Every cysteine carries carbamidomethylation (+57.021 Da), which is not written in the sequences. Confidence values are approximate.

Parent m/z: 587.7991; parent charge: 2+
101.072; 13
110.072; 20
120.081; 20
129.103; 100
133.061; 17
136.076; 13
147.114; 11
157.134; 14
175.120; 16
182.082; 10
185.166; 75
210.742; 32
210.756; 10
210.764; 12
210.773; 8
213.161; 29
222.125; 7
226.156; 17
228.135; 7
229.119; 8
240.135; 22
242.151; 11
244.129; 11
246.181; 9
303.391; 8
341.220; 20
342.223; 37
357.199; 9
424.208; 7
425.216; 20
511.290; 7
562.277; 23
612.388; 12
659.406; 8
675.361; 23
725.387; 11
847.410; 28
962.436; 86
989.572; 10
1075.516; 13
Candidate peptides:
* VLDGDLHYSR, confident, 99%
Modified residues: none
Molecular formula: C51H79N15O17
Error: +4.9 ppm
Explained intensity: 44%
Backbone bonds with an ion: 7 of 9
Observed mass: 1173.584 Da
Assignments:
101.072; 13 ?
110.072; 20 imm. H
120.081; 20 ?
129.103; 100 ?
133.061; 17 ?
136.076; 13 imm. Y
147.114; 11 ?
157.134; 14 ?
175.120; 16 y1
182.082; 10 ?
185.166; 75 a2
210.742; 32 ?
210.756; 10 ?
210.764; 12 ?
210.773; 8 ?
213.161; 29 b2
222.125; 7 ?
226.156; 17 ?
228.135; 7 ?
229.119; 8 internal-LD
240.135; 22 ?
242.151; 11 ?
244.129; 11 ?
246.181; 9 ?
303.391; 8 ?
341.220; 20 ?
342.223; 37 ?
357.199; 9 ?
424.208; 7 y7(2+)
425.216; 20 y3
511.290; 7 ?
562.277; 23 y4
612.388; 12 ?
659.406; 8 ?
675.361; 23 y5
725.387; 11 ?
847.410; 28 y7
962.436; 86 y8
989.572; 10 ?
1075.516; 13 y9

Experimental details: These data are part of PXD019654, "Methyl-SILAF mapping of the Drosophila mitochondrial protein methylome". The biological source of the sample is Drosophila melanogaster. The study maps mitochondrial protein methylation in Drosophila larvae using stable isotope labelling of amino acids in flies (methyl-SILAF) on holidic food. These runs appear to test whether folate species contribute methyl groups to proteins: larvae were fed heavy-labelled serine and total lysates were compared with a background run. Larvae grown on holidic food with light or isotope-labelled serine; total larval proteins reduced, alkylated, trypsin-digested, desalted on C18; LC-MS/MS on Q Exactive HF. For digestion, trypsin was used. Precursor fragmentation: HCD.